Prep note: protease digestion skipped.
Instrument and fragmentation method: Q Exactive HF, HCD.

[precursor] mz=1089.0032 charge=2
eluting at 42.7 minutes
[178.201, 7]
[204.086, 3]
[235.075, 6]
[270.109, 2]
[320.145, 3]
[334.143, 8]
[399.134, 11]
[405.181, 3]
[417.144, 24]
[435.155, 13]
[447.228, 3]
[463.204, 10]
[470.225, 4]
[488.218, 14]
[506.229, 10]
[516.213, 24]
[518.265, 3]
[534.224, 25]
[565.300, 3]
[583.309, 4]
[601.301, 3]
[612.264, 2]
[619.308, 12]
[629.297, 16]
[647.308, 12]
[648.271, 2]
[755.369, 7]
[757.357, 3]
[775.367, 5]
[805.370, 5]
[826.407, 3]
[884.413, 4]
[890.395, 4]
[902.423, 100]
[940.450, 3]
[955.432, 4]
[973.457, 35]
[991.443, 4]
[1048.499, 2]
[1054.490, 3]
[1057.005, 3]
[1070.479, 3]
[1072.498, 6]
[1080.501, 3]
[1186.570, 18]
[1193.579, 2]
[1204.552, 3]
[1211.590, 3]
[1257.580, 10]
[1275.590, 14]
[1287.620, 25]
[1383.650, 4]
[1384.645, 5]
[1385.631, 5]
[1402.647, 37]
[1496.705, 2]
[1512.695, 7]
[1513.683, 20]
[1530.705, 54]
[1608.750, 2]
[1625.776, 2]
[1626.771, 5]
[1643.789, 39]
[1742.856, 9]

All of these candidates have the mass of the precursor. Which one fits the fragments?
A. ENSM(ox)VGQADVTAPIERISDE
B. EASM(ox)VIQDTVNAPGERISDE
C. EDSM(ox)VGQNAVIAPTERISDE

B - EASM(ox)VIQDTVNAPGERISDE. Number of matched b and y ions: 2 for A, 19 for B and 2 for C.

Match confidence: 99%
Peak annotations: 235.08 is internal-SM(ox) | 270.11 is b3-H2O | 334.14 is internal-SM(ox)V | 405.18 is internal-ASM(ox)V | 417.14 is b4-H2O | 435.16 is b4 | 447.23 is internal-SM(ox)VI | 463.20 is y4 | 470.23 is b5-CH4SO | 506.23 is a5 | 516.21 is b5-H2O | 534.22 is b5 | 583.31 is b6-CH4SO | 601.30 is y5-H2O | 619.31 is y5 | 629.30 is b6-H2O | 647.31 is b6 | 757.36 is b7-H2O | 775.37 is b7 | 805.37 is y7 | 884.41 is y8-H2O | 890.40 is b8 | 902.42 is y8 | 973.46 is y9 | 991.44 is b9 | 1057.01 is precursor-CH4SO++ | 1070.48 is y10-NH3 | 1072.50 is b10-H2O | 1080.50 is precursor-NH3++ | 1186.57 is y11 | 1204.55 is b11 | 1211.59 is b12-CH4SO | 1257.58 is b12-H2O | 1275.59 is b12 | 1287.62 is y12 | 1384.65 is y13-H2O | 1385.63 is y13-NH3 | 1402.65 is y13 | 1512.70 is y14-H2O | 1513.68 is y14-NH3 | 1530.71 is y14 | 1625.78 is y15-H2O | 1626.77 is y15-NH3 | 1643.79 is y15 | 1742.86 is y16